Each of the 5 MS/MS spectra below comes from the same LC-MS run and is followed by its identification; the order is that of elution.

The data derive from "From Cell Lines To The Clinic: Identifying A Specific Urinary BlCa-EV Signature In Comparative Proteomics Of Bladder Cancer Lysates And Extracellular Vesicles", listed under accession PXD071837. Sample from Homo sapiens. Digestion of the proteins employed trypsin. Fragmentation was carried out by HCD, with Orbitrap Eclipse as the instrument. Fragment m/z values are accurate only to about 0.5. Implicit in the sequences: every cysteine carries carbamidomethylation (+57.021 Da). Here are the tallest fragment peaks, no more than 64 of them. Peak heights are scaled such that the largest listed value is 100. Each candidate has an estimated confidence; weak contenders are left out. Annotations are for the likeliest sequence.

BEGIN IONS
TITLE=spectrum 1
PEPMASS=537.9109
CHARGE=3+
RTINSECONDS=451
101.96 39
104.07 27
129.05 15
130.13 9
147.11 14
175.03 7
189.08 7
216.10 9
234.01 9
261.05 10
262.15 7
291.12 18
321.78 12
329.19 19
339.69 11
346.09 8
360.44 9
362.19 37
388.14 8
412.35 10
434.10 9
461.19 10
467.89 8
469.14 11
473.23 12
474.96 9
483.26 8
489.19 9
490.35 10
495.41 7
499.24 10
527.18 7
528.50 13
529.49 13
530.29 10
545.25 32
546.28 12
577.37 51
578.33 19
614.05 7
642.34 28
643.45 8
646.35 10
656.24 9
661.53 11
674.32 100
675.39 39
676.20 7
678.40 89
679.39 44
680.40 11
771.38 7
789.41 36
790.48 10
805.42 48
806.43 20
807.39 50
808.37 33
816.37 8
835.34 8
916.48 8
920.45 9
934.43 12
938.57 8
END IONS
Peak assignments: 147.11: y1, 234.01: y2, 291.12: y3, 362.19: y4, 490.35: y5, 577.37: y6, 678.40: y7, 339.69: y7 2+, 807.39: y8, 938.57: y9, 642.34: y12 2+, 329.19: b3, 545.25: b5, 674.32: b6, 805.42: b7, 934.43: b8, 467.89: b8 2+, 661.53: b12 2+, 216.10: y2-H2O, 473.23: y5-NH3, 920.45: y9-H2O, 527.18: b5-H2O, 656.24: b6-H2O, 916.48: b8-H2O, 646.35: a6, 104.07: imm(M), 546.28: b5 iso1, 578.33: y6 iso1, 675.39: b6 iso1, 679.39: y7 iso1, 806.43: b7 iso1, 808.37: y8 iso1
Suggested sequence: KAESEEMETSQAGSK (confident, 99%)
Error: +0.9 ppm
Bonds covered: 11 of 14
Neutral mass: 1610.711 Da
Order not shown by the fragments: K1-E3, S4-E5

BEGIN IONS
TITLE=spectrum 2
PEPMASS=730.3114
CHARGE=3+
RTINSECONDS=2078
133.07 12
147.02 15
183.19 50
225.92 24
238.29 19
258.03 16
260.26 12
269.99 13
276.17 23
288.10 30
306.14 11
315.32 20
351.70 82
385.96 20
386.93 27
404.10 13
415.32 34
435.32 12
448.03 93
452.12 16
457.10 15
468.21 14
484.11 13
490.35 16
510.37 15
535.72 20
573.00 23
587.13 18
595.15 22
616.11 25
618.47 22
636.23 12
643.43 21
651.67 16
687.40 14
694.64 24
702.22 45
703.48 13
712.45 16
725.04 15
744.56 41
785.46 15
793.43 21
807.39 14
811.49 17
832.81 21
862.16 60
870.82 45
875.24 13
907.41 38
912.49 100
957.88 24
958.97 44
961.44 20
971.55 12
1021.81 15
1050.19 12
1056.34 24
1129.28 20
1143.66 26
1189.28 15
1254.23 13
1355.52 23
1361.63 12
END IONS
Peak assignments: 147.02: y1, 276.17: y2, 702.22: y6, 351.70: y6 2+, 912.49: y8, 1056.34: y10, 1143.66: y11, 1355.52: y13, 870.82: y16 2+, 288.10: b3, 448.03: b4, 1189.28: b11, 595.15: b11 2+, 687.40: b13 2+, 1021.81: b19 2+, 258.03: y2-H2O, 269.99: b3-H2O
Suggested sequence: SEACPCQPDSGSPLPAEEEK at M+1 (confident, 99%)
Bonds covered: 11 of 19
Neutral mass: 2187.912 Da (M+1 peak)
Order not shown by the fragments: S1-A3, P5-Q7, P8-D9, P15-E18

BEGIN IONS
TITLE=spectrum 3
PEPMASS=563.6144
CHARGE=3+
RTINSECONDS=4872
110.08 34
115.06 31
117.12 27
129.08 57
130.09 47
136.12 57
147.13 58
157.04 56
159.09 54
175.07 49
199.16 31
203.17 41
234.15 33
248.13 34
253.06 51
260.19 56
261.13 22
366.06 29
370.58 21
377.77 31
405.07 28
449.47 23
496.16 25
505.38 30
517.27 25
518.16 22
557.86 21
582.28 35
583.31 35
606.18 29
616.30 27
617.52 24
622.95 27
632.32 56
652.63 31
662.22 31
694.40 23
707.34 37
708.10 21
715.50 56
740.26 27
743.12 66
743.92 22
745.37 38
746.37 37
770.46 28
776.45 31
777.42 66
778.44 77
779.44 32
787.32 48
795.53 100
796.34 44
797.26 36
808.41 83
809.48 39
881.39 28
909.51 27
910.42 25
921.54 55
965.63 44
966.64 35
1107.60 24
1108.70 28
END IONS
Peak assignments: 147.13: y1, 260.19: y2, 505.38: y4, 707.34: y6, 808.41: y7, 405.07: y7 2+, 921.54: y8, 1107.60: y9, 622.95: y10 2+, 795.53: y13 2+, 582.28: b5, 881.39: b7, 129.08: y1-H2O, 715.50: y12 2+ or b12 2+, 557.86: precursor-H2O 3+, 110.08: imm(H), 159.09: imm(W), 809.48: y7 iso1
Suggested sequence: VCANHWITTTMNLK (confident, 99%)
Error: +2.3 ppm
Bonds covered: 9 of 13
Neutral mass: 1687.821 Da
Order not shown by the fragments: C2-N4, M11-N12

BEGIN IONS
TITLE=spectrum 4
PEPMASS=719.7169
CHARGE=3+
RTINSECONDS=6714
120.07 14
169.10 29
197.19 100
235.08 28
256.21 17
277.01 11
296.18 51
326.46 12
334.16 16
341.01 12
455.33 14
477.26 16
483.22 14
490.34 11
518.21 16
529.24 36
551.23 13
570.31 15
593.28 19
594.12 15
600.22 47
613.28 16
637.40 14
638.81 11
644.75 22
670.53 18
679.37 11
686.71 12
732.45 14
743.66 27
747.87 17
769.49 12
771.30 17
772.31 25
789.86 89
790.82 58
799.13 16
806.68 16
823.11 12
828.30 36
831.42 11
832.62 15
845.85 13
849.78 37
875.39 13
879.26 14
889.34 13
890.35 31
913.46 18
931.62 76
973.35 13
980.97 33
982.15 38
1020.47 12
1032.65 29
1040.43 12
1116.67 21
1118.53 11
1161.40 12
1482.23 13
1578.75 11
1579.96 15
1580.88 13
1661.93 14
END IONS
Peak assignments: 732.45: y6, 831.42: y7, 1116.67: y10, 1578.75: y14, 789.86: y14 2+, 931.62: y16 2+, 980.97: y17 2+, 197.19: b2, 296.18: b3, 771.30: b14 2+, 169.10: a2
Suggested sequence: PVVPWPHVEGVEVDLESIR (fairly confident, 85%)
Error: +1.0 ppm
Bonds covered: 7 of 18
Neutral mass: 2156.129 Da
Order not shown by the fragments: P1-V2, P4-W5, P6-E9, G10-E12, L15-R19

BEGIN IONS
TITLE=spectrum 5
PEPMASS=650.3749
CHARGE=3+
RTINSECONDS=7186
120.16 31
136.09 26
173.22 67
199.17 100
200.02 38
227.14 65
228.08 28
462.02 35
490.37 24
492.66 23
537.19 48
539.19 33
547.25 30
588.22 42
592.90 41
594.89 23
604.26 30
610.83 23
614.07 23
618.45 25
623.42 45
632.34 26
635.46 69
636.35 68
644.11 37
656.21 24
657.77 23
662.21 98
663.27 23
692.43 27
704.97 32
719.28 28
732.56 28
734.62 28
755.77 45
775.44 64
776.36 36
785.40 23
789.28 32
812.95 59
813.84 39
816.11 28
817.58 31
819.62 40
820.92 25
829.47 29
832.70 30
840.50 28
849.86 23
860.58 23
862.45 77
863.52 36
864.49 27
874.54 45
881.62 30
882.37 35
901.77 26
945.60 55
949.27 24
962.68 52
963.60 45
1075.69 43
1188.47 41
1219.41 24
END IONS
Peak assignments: 490.37: y4, 547.25: y5, 662.21: y6, 775.44: y7, 874.54: y8, 657.77: y12 2+, 635.46: b6, 962.68: b9, 1075.69: b10, 588.22: b11 2+, 618.45: b6-NH3, 829.47: b16-H2O 2+, 173.22: a2, 663.27: y6 iso1, 776.36: y7 iso1
Suggested sequence: ISAIHILDVLVLN(deam)GTDVR (fairly confident, 90%)
Error: +1.8 ppm
Bonds covered: 7 of 17
Neutral mass: 1948.103 Da
Order not shown by the fragments: I1-I6, L7-V9, T15-R18